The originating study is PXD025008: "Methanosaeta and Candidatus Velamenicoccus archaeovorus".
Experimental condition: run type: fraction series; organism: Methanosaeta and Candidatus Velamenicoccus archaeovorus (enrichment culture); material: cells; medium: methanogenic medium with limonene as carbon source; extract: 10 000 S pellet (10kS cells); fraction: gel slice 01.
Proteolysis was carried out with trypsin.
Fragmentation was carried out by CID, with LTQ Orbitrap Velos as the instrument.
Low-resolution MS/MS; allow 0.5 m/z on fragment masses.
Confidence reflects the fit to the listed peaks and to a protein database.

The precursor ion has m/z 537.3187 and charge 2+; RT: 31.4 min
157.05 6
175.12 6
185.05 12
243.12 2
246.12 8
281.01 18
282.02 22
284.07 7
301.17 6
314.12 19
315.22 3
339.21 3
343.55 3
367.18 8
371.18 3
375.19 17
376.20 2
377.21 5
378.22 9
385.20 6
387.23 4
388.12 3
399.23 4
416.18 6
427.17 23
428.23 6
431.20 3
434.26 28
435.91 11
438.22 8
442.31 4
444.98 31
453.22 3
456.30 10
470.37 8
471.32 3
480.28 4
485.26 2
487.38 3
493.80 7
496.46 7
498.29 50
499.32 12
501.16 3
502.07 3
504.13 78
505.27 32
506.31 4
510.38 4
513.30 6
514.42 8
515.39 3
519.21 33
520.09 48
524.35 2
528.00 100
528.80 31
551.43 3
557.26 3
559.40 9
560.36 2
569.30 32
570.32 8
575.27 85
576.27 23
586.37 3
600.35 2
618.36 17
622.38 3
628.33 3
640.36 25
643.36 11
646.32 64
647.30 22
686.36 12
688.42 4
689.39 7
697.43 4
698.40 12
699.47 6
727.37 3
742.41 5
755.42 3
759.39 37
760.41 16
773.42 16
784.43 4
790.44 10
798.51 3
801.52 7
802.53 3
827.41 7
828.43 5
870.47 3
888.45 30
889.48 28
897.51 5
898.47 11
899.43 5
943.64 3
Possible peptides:
#1 AIVTAIAGTTR (high)
PTMs: none | Theoretical neutral mass: 1072.6241 Da | Precursor error: -1.1 ppm | Matched intensity: 29% | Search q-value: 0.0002 | Measured neutral mass: 1072.623 Da | Stretches of unproven order: A1-I2
Matched peaks: prec-H2O²⁺ = 528.00; b6 = 569.30; y5 = 505.27; y4 = 434.26; y9 = 889.48; b7 = 640.36; y6 = 618.36; y8-NH3 = 773.42; b2 = 185.05; b5 = 456.30; y8 = 790.44; b6 isotope = 570.32; b5-H2O = 438.22; b4-H2O = 367.18; y7 = 689.39; y4-H2O = 416.18; b4 = 385.20; y1 = 175.12; y3 = 377.21; b8 = 697.43; y5 isotope = 506.31; b7-H2O = 622.38; b6-H2O = 551.43; b9 = 798.51; y6-H2O = 600.35